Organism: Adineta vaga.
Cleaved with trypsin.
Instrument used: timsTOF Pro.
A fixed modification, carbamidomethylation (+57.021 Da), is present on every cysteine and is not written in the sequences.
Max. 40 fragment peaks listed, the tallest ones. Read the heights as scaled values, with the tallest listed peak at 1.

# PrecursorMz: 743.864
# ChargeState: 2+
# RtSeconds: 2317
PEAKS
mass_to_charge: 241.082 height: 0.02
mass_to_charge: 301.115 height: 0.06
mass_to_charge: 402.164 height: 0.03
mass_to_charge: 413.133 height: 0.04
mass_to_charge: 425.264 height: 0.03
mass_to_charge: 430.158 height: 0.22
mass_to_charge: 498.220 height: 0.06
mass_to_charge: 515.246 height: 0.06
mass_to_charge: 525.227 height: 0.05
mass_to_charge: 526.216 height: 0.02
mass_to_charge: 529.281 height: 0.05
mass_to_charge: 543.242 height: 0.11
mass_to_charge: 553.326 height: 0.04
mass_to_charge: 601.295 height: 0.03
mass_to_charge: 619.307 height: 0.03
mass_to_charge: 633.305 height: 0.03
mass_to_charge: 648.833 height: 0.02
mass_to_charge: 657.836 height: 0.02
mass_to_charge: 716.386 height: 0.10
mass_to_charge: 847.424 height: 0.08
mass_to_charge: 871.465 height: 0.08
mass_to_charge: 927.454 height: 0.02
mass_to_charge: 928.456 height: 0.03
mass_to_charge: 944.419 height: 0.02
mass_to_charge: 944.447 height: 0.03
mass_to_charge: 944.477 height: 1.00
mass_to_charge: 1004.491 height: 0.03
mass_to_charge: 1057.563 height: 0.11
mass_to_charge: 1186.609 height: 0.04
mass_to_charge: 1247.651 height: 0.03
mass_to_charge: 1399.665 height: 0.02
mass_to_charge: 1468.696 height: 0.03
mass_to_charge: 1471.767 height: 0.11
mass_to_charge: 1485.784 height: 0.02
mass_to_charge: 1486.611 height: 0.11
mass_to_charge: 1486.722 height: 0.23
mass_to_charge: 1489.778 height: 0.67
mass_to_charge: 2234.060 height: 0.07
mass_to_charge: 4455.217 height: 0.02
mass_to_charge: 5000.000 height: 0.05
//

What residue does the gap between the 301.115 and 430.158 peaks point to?
Observed difference: 129.043. Matching residue: glutamate (E). Residue mass: 129.043.

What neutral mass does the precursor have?
It comes to 1485.713 Da, via (m/z − 1.00728) × 2.

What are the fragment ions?
* 944.48 = y7
* 1486.72 = prec
* 430.16 = b4
* 1057.56 = y8
* 543.24 = b5
* 716.39 = y5
* 847.42 = y6
* 515.25 = a5
* 301.12 = b3
* 525.23 = b5-H2O
* 529.28 = y8^2
* 413.13 = b4-NH3
* 1186.61 = y9
* 553.33 = y4
* 425.26 = y3
* 402.16 = a4
* 633.31 = int PMYQI
* 657.84 = y10^2
* 648.83 = y10-H2O^2
* 927.45 = y7-NH3
* 526.22 = b5-NH3

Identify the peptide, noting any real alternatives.
GDQELPMYQIHR, probability 0.99

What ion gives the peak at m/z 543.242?
The peak at m/z 543.242 comes from b5, that is, the first 5 residues (GDQEL), charge 1+.

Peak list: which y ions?
y3, y4, y5, y6, y7, y8, y9 and y10.